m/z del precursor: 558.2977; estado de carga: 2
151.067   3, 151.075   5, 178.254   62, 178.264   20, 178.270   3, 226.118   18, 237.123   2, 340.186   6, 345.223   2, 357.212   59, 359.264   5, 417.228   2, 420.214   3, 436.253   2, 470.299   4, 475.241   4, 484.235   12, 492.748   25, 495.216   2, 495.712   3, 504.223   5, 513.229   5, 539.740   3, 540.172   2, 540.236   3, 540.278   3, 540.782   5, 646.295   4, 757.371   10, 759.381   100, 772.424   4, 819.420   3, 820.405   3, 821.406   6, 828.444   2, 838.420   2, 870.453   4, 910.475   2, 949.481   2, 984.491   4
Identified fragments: 357.212: y3, 470.299: y4, 417.228: b3, 646.295: b5, 759.381: b6, 984.491: b8, 492.748: b8^2+, 340.186: y3-NH3, 838.420: b7-H2O, 484.235: b8-NH3^2+, 226.118: internal-PQ
Leading candidate: RLM[Oxidation]DNLPQL
Confidence: 0.99
Calculated mass: 1114.5805 Da | Precursor error: +0.3 ppm | Matched intensity: 57% | Organism: Homo sapiens

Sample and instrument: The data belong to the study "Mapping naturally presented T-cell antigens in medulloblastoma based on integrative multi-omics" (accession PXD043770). Sampled organism(s): Homo sapiens. Was there a digestion step? No, the peptides were measured without protease treatment. Mass spectrometer: Orbitrap Fusion Lumos. Fragmentation method: CID.